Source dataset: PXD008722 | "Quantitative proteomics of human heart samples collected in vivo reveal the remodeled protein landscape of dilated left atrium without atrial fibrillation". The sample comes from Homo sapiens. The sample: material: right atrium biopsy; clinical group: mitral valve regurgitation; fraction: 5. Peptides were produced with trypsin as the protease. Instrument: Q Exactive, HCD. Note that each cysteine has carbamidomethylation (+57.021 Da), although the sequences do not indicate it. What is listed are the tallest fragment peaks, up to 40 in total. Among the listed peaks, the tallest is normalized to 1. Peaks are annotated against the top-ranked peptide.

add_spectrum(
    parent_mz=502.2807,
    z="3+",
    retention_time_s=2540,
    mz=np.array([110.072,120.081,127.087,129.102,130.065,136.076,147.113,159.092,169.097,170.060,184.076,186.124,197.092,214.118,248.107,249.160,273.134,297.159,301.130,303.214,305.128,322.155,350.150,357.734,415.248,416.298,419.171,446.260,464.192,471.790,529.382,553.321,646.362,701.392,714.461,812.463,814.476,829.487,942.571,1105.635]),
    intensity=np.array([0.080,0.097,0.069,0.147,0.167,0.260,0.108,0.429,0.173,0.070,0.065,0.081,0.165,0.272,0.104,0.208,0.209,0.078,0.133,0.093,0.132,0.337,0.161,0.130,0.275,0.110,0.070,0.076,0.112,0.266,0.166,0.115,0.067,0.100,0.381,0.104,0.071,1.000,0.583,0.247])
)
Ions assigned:
mz,ion
147.113,y1 +K
303.214,y2 +R
416.298,y3 +I
529.382,y4 +L
714.461,y6 +GQ
357.734,y6(2+)
829.487,y7 +N(+0.98)
415.248,y7(2+)
942.571,y8 +L
471.790,y8(2+)
1105.635,y9 +Y
553.321,y9(2+)
646.362,y10(2+) +W
214.118,b2 +VN
129.102,y1-18
812.463,y7-17
197.092,b2-17
186.124,a2
273.134,int. NW-28
301.130,int. NW
322.155,int. WY-28
350.150,int. WY
464.192,int. NWY
136.076,imm Y
159.092,imm W
Ranked matches: {"VNWYLN(+0.98)GQLIRK": "confident"}
Mods: deamidation on N6
Calculated mass: 1503.8198 Da
Error: +0.3 ppm
Species: Homo sapiens
Order not shown by the fragments: V1-N2, G7-Q8